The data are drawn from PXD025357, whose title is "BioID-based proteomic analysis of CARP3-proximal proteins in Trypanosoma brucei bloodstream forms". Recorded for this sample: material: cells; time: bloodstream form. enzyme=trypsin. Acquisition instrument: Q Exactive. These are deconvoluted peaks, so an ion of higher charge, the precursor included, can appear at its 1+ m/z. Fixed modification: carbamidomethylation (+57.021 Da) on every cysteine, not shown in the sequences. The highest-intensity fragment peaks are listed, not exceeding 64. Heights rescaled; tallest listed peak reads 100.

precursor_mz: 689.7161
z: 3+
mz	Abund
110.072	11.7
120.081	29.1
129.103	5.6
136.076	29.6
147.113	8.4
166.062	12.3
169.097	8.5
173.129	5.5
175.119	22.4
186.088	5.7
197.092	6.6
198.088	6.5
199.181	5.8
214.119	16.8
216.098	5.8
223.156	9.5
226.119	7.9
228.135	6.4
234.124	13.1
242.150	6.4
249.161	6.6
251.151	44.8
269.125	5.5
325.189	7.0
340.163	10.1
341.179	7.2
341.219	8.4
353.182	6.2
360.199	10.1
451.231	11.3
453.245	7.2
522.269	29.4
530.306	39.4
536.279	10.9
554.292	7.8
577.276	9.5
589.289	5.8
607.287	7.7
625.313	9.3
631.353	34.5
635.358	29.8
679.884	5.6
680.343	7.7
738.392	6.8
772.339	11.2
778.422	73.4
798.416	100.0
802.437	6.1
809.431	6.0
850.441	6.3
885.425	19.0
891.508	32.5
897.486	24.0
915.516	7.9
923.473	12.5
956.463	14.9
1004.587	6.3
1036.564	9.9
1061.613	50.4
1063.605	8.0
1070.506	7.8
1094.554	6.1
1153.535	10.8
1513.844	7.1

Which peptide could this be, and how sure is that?
VNPATAPQNIGLIFTGIANR
Conf.: 99%

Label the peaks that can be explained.
175.12	y1
360.20	y3
530.31	y5
631.35	y6
778.42	y7
891.51	y8
1004.59	y9
1061.61	y10
1513.84	y14
214.12	b2
554.29	b6
197.09	b2-NH3
536.28	b6-H2O
242.15	internal GIA
340.16	internal PQN
453.25	internal PQNI
120.08	Imm-F

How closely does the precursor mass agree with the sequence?
A theoretical m/z of 689.7164 puts the error at -0.4 ppm.

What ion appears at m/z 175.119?
m/z 175.119 corresponds to y1, i.e. the last residue (R), charge 1+.

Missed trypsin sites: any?
It has none.

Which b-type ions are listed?
b2 and b6.